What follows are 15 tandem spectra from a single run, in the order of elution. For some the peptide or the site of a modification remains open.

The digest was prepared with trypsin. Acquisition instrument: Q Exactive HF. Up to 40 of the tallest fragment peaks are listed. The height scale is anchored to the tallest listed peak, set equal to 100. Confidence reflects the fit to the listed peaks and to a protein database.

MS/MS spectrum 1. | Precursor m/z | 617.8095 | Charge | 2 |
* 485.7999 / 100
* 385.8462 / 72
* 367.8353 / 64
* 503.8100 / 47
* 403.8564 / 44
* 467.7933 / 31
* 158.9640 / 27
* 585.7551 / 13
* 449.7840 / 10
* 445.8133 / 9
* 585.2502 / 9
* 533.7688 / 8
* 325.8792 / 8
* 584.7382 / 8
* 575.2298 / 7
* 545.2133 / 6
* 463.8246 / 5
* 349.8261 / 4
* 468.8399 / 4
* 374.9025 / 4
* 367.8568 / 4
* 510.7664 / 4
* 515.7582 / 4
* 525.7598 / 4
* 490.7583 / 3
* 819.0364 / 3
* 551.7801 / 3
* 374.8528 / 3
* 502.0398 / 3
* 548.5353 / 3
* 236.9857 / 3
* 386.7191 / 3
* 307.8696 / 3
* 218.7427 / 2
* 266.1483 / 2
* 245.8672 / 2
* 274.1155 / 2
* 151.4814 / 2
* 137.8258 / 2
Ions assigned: -
Matches: no peptide assigned

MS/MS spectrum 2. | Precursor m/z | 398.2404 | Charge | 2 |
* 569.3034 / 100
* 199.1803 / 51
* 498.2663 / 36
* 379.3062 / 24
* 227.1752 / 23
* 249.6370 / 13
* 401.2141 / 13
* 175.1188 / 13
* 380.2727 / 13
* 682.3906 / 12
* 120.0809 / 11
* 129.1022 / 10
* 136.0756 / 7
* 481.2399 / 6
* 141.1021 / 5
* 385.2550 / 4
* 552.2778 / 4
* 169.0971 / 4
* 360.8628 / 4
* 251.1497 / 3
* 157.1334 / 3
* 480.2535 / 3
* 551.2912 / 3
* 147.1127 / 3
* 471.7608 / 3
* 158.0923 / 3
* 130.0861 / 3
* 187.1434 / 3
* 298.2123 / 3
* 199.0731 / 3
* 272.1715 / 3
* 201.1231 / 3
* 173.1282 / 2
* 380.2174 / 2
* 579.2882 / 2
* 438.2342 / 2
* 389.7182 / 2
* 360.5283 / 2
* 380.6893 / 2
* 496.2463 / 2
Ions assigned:
int PA-CO 141.1021
y1-NH3 158.0923
int PA 169.0971
y1 175.1188
a2 199.1803
b2 227.1752
y2 272.1715
y5-H2O 551.2912
y5-NH3 552.2778
y5 569.3034
y6 682.3906
Matches:
1. LLEPAPR, toss-up, 55%
2. another sequence or form, toss-up, 45%

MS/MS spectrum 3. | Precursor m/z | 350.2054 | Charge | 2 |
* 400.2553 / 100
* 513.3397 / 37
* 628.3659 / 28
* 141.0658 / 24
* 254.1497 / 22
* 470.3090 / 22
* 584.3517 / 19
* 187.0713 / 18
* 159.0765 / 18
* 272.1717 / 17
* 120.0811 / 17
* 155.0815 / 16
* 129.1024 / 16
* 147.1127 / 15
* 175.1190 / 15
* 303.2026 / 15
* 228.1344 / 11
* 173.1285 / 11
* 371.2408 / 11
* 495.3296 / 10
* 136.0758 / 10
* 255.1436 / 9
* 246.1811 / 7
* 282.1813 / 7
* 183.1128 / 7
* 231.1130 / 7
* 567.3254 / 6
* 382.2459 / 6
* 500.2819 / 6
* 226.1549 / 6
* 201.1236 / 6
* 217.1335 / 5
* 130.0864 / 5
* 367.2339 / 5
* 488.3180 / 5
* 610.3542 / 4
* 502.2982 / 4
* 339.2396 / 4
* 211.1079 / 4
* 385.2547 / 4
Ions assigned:
y1-H2O 129.1024
y1-NH3 130.0864
y1 147.1127
a2 159.0765
b2 187.0713
y2 246.1811
int PGV 254.1497
int ALP 282.1813
y3 303.2026
int LPGV 367.2339
y4-H2O 382.2459
y4 400.2553
y5 513.3397
Matches:
1. DALPGVK, very likely, 90%
Mods: none; Monoisotopic mass: 698.3963 Da

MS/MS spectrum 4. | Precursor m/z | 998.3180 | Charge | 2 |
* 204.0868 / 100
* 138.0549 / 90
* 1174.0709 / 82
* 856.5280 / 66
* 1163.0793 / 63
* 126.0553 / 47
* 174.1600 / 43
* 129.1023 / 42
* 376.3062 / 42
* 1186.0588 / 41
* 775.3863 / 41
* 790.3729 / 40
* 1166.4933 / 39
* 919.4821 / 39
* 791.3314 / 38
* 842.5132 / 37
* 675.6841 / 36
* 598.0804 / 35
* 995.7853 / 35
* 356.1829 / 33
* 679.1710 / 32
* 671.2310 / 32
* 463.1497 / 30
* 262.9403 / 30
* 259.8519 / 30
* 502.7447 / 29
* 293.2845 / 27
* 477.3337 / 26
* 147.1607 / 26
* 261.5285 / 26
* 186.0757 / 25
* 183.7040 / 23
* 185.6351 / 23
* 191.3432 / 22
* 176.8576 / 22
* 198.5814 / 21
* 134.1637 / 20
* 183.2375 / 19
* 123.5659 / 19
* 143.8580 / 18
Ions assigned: -
Matches: no peptide assigned

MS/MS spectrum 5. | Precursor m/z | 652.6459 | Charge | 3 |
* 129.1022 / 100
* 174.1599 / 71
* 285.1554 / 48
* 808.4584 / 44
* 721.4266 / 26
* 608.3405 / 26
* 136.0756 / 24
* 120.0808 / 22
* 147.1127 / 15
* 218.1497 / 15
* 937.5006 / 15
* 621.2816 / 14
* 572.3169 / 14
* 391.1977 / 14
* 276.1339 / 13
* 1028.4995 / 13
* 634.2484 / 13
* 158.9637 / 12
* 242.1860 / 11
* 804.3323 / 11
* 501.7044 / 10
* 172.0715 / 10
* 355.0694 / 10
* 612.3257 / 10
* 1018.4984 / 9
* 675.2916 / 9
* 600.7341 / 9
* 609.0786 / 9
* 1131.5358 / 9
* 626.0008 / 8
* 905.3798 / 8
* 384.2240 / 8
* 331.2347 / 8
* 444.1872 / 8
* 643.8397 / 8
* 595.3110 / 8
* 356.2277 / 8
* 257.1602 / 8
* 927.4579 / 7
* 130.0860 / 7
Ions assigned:
y1-H2O 129.1022
y1-NH3 130.0860
imm(Y) 136.0756
y1 147.1127
y2 218.1497
y3 331.2347
int LNY 391.1977
b7-H2O++ 444.1872
b8-NH3++ 501.7044
y5 608.3405
b5 675.2916
y6 721.4266
b6 804.3323
y7 808.4584
b7 905.3798
y8 937.5006
Matches:
1. M[+15.9949]NLHYETNESLNYIAK, near certain, 99%
Mods: oxidation on M1; Monoisotopic mass: 1954.9095 Da

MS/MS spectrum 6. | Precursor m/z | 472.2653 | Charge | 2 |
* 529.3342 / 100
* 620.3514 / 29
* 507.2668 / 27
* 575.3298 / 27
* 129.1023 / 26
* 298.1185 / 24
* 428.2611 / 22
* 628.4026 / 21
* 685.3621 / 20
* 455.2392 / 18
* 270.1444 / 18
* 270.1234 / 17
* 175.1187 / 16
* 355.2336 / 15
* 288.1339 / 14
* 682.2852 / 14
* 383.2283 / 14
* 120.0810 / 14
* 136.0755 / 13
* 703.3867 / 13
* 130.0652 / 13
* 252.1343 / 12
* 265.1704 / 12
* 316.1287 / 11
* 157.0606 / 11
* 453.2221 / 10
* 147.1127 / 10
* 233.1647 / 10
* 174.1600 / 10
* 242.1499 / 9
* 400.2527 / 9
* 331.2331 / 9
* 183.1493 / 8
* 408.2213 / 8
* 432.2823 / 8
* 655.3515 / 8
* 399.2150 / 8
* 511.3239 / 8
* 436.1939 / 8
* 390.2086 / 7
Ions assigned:
y1-H2O 129.1023
y1 147.1127
int PTA-H2O 252.1343
y5++ 265.1704
int PTA 270.1444
a2 288.1339
b2-H2O 298.1185
b2 316.1287
y3 331.2331
int PTAI 383.2283
y4 432.2823
y5-H2O 511.3239
y5 529.3342
y6 628.4026
Matches:
1. EWVPTAIK, very likely, 95%
Mods: none; Monoisotopic mass: 942.5175 Da

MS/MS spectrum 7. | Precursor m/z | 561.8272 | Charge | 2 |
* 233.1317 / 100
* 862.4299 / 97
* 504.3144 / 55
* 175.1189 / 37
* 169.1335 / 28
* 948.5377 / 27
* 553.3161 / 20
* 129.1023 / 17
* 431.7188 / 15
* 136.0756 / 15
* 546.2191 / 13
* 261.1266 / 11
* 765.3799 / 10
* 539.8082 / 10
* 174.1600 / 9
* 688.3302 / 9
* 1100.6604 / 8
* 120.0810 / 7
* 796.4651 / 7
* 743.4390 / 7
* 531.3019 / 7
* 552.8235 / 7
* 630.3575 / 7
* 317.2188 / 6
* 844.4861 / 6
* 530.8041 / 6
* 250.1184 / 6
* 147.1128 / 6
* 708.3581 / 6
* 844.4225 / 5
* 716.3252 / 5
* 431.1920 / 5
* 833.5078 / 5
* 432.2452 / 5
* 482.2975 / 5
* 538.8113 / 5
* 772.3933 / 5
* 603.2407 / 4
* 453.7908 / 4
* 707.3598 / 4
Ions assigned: -
Matches: unknown

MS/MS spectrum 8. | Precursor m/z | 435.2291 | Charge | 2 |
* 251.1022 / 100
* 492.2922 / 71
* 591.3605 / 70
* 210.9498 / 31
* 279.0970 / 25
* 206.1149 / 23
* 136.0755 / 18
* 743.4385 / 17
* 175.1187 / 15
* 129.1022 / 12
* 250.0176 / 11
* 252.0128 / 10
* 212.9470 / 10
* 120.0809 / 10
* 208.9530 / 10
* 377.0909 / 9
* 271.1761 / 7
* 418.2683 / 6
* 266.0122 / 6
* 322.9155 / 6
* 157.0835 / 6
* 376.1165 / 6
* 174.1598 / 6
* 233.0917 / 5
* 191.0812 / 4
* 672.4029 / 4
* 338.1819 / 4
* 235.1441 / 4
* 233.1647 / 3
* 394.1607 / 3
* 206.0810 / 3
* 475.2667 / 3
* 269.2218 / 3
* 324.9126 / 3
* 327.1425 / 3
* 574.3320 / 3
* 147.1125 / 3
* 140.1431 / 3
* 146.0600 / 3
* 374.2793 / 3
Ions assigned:
imm(F) 120.0809
imm(Y) 136.0755
y1 175.1187
a2 251.1022
y2-NH3 271.1761
b2 279.0970
y4-NH3 475.2667
y4 492.2922
y5-NH3 574.3320
y5 591.3605
Matches:
1. DYVGFIR, toss-up, 55%
2. another sequence or form, toss-up, 45%

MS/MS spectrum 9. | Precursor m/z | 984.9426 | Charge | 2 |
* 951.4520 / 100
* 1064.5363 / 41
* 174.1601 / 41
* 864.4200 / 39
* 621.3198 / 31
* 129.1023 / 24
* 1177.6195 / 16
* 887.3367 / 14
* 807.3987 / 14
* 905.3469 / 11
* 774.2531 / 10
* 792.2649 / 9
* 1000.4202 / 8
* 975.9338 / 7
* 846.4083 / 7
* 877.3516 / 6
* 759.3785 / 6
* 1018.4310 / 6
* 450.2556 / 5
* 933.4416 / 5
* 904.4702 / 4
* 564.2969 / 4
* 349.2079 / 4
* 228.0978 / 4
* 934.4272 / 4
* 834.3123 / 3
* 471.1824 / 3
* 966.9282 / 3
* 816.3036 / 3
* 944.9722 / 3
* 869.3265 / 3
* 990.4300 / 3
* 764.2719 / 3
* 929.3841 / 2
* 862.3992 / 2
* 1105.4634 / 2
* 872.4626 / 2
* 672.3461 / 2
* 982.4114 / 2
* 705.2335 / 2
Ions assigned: -
Matches: unassigned

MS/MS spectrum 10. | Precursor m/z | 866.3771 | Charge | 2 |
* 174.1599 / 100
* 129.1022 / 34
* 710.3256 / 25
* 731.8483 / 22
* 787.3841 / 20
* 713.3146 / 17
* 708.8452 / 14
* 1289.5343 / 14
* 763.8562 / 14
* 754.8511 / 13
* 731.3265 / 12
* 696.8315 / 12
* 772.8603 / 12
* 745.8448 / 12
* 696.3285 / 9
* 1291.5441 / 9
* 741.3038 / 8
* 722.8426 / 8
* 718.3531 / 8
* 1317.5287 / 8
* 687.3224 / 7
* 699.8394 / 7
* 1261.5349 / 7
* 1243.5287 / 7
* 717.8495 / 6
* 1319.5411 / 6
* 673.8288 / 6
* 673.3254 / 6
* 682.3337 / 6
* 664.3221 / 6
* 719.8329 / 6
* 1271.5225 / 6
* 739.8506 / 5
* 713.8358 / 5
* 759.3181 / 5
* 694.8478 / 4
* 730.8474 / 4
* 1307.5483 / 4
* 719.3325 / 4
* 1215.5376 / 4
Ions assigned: -
Matches: no confident match

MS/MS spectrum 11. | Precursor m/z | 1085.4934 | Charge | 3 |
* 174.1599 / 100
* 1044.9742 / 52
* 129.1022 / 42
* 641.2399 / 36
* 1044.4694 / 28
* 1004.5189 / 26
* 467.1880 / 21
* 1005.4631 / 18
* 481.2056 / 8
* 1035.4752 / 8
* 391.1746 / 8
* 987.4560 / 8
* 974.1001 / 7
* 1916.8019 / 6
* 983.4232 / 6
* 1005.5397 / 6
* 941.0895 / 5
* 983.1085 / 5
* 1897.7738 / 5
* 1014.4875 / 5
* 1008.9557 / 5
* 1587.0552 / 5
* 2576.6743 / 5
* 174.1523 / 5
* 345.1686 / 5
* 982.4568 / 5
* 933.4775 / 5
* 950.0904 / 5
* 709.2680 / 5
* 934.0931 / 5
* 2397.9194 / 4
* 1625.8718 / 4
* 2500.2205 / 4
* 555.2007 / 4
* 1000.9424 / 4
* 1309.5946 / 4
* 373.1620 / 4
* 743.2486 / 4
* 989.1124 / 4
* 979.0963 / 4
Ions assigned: -
Matches: not identified

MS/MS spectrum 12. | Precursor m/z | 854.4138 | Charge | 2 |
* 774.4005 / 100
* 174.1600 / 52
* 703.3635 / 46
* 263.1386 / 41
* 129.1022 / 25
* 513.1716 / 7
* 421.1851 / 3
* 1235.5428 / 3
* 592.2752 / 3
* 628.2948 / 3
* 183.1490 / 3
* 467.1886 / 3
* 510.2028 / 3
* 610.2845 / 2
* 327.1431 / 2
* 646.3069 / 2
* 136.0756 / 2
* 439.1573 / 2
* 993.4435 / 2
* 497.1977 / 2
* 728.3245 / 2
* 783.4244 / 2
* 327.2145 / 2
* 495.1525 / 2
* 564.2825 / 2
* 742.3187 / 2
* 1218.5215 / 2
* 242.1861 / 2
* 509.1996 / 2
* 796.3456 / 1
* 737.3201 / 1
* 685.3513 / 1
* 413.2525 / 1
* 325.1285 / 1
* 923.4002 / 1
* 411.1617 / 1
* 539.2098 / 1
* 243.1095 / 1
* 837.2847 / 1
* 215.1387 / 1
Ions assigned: -
Matches: not identified

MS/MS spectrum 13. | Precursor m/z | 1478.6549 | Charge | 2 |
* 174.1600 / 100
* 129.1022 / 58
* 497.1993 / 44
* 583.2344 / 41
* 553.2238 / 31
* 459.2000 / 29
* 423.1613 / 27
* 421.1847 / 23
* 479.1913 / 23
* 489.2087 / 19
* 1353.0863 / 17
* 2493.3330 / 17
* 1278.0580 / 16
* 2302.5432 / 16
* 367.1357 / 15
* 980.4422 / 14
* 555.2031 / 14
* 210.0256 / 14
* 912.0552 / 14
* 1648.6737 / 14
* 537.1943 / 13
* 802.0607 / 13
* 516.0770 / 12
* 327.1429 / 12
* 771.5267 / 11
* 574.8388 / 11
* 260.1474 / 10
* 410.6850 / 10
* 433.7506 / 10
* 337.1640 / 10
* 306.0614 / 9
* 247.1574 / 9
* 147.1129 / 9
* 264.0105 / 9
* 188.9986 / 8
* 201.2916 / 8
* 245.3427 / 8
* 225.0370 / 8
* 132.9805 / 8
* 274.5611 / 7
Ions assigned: -
Matches: unknown

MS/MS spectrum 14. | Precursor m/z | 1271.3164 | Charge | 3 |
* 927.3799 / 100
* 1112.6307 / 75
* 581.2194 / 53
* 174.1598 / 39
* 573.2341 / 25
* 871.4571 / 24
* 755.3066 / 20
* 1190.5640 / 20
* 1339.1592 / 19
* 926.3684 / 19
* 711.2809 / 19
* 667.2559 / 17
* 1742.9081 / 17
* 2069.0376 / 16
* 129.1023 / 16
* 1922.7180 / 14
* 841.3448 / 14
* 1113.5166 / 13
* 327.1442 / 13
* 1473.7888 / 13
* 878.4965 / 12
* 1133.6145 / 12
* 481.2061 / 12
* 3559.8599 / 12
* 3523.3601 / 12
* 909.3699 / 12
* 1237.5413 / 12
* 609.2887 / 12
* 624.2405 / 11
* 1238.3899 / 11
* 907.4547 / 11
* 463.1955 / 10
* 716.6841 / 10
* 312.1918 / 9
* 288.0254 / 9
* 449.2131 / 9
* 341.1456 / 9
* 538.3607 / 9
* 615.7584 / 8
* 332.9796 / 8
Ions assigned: -
Matches: unknown

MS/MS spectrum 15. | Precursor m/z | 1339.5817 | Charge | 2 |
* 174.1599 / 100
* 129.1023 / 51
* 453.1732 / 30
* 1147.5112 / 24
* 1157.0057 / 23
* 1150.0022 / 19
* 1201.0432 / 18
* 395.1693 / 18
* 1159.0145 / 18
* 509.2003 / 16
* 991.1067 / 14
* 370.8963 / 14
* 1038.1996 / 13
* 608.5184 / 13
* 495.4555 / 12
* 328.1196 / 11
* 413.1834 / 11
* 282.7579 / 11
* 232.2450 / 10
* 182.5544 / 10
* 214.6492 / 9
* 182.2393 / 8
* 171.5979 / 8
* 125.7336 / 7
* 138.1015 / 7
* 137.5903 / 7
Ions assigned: -
Matches: unknown